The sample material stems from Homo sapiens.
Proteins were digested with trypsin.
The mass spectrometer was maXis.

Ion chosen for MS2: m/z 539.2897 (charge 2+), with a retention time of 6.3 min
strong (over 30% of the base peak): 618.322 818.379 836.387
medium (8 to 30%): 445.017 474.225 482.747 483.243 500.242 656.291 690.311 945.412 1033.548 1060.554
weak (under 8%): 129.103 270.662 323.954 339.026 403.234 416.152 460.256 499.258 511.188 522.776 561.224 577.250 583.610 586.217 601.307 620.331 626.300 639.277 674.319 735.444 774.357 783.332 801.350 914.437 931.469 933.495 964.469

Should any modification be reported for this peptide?
Yes, the peptide carries dioxidation on W3.

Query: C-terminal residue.
Lysine, i.e. K.

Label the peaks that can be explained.
403.234 → y3
618.322 → y5
836.387 → y6
964.469 → y7
482.747 → y7^2+
460.256 → b3
931.469 → b7
129.103 → y1-H2O
500.242 → y4-NH3
818.379 → y6-H2O
474.225 → y7-NH3^2+
914.437 → b7-NH3

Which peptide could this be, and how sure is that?
1) LKW[+31.9898]TNQQK: 90%

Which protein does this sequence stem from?
Complement factor H-related protein 2 (CFHR2, P36980), residues 221 to 228.

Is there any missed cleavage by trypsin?
It contains 1, located after K2.

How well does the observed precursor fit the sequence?
Calculated m/z 539.2880 implies an error of +3.1 ppm.

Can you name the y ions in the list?
y3, y5, y6 and y7.